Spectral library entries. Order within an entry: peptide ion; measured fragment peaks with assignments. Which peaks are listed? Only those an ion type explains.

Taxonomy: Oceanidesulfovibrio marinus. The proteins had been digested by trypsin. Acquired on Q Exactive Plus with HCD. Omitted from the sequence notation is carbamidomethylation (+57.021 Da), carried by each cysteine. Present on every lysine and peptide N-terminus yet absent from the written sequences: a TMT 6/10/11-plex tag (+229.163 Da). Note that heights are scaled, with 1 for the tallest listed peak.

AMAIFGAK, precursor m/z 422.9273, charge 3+
	120.081 ... 1.000 = immonium F
	177.102 ... 0.039 = internal FG-CO
	205.097 ... 0.086 = internal FG
	224.160 ... 0.020 = y2^2
	230.170 ... 0.188 = cleaved tag
	301.206 ... 0.049 = b1
	376.275 ... 0.828 = y1
	432.247 ... 0.160 = b2
	447.312 ... 0.184 = y2
	475.289 ... 0.070 = a3
	503.284 ... 0.610 = b3
	504.334 ... 0.503 = y3
	588.373 ... 0.051 = a4
	616.368 ... 0.365 = b4
	651.402 ... 0.123 = y4
Assignment confidence: near certain, 99%

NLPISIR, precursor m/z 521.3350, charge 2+
	158.092 ... 0.200 = y1-NH3
	175.119 ... 1.000 = y1
	230.170 ... 0.453 = cleaved tag
	344.213 ... 0.233 = b1
	429.303 ... 0.152 = a2
	457.297 ... 0.398 = b2
	512.330 ... 0.147 = parent-H2O^2
	585.370 ... 0.204 = y5
	667.434 ... 0.250 = b4
	754.466 ... 0.264 = b5
Assignment confidence: very likely, 95%

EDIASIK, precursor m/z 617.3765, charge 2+
	230.170 ... 1.000 = cleaved tag
	359.211 ... 0.111 = b1
	376.275 ... 0.367 = y1
	474.239 ... 0.361 = b2
	576.391 ... 0.089 = y3
	587.323 ... 0.098 = b3
	608.369 ... 0.152 = parent-H2O^2
	647.428 ... 0.126 = y4
	658.358 ... 0.087 = b4
	745.392 ... 0.072 = b5
	760.515 ... 0.164 = y5
	858.472 ... 0.120 = b6
Assignment confidence: near certain, 99%

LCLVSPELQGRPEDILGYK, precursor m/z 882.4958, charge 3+
	199.107 ... 0.146 = internal PE-CO
	227.102 ... 0.573 = internal PE
	230.170 ... 1.000 = cleaved tag
	315.259 ... 0.265 = a1
	340.186 ... 0.291 = internal PEL
	343.254 ... 0.742 = b1
	376.275 ... 0.539 = y1
	503.285 ... 0.253 = b2
	596.361 ... 0.262 = y3
	616.368 ... 0.276 = b3
	715.437 ... 0.339 = b4
	741.917 ... 0.442 = b11^2
	802.468 ... 0.310 = b5
	809.463 ... 0.384 = y12^2
	822.529 ... 0.730 = y5
	912.480 ... 0.974 = b14^2
	922.510 ... 0.236 = y14^2
	937.553 ... 0.145 = y6
	966.026 ... 0.333 = y15^2
	1015.561 ... 0.202 = y16^2
	1016.060 ... 0.285 = y16^2 iso1
	1028.565 ... 0.226 = b7
	1152.118 ... 0.303 = y18^2
	1163.652 ... 0.327 = y8
Assignment confidence: near certain, 99%

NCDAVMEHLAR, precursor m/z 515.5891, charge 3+
	102.055 ... 0.131 = immonium E
	104.053 ... 0.374 = immonium M
	110.072 ... 0.482 = immonium H
	158.092 ... 0.092 = y1-NH3
	175.119 ... 0.632 = y1
	230.170 ... 0.312 = cleaved tag
	246.156 ... 0.199 = y2
	248.653 ... 0.353 = y4^2
	251.150 ... 0.093 = internal HL
	304.169 ... 0.109 = y5-H2O^2
	344.212 ... 0.109 = b1
	359.240 ... 0.371 = y3
	378.694 ... 0.242 = y6^2
	398.149 ... 0.092 = internal MEH
	496.299 ... 0.583 = y4
	504.244 ... 0.140 = b2
	619.270 ... 0.927 = b3
	625.341 ... 0.542 = y5
	690.307 ... 1.000 = b4
	756.381 ... 0.767 = y6
	761.379 ... 0.099 = a5
	789.375 ... 0.482 = b5
	855.451 ... 0.140 = y7
	920.417 ... 0.094 = b6
	1049.457 ... 0.095 = b7
Assignment confidence: near certain, 99%